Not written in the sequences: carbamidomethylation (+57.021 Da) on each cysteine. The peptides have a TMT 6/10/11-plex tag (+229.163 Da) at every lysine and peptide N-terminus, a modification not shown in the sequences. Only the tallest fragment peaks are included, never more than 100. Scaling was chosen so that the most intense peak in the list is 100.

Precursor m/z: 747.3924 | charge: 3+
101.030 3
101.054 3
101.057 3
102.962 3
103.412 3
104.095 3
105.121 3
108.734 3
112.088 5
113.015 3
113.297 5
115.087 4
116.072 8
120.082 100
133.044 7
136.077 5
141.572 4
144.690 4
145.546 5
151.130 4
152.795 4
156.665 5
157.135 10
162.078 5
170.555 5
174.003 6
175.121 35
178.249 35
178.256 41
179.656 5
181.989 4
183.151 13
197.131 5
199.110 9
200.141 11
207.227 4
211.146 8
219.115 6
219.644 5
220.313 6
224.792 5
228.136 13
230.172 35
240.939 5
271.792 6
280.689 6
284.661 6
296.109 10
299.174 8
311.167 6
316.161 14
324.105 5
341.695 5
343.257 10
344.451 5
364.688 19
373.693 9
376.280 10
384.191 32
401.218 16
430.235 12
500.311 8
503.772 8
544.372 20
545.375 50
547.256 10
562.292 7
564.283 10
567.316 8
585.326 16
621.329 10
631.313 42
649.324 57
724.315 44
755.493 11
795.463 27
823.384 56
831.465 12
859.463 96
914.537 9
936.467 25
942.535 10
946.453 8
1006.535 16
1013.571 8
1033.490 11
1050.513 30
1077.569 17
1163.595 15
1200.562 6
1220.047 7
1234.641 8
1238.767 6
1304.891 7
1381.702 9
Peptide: AM[+15.9949]GGSPLFALNLVCYPER
P(correct): 0.99
Modified residues: oxidation on M2
Calculated mass: 2239.1332 Da
Share of listed intensity explained: 65%
Bonds covered: 12 of 17
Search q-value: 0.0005
From protein: Selenide, water dikinase (selD, B8FWU2)
Species: Desulfitobacterium hafniense
Explained peaks:
  175.121 y1 +R
  401.218 y3 +PE
  564.283 y4 +Y
  724.315 y5 +C
  823.384 y6 +V
  936.467 y7 +L
  1050.513 y8 +N
  1163.595 y9 +L
  1234.641 y10 +A
  1381.702 y11 +F
  562.292 b4
  649.324 b5 +S
  859.463 b7 +PL
  1006.535 b8 +F
  1077.569 b9 +A
  384.191 y3-NH3
  547.256 y4-NH3
  1033.490 y8-NH3
  430.235 b2-H2O
  585.326 b5-CH4SO
  631.313 b5-H2O
  795.463 b7-CH4SO
  942.535 b8-CH4SO
  1013.571 b9-CH4SO
  621.329 a5
  831.465 a7
  183.151 int(PL-CO)
  200.141 int(LN-CO)
  211.146 int(PL)
  219.115 int(FA)
  228.136 int(LN)
  296.109 int(CY-CO)
  299.174 int(ALN)
  324.105 int(CY)
  112.088 R-NH3 immonium
  120.082 F immonium
  133.044 C(cam) immonium
  136.077 Y immonium
  230.172 whole tag

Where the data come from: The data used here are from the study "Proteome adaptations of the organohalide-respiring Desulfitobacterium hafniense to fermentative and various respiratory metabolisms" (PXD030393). Organism: Desulfitobacterium hafniense DCB-2. Conditions of this sample: strain: DCB-2; material: cells; extract: OFF-Gel peptide fraction; fraction: 07. The proteins had been digested by trypsin. Fragmentation by HCD; spectra measured on Orbitrap Fusion Lumos.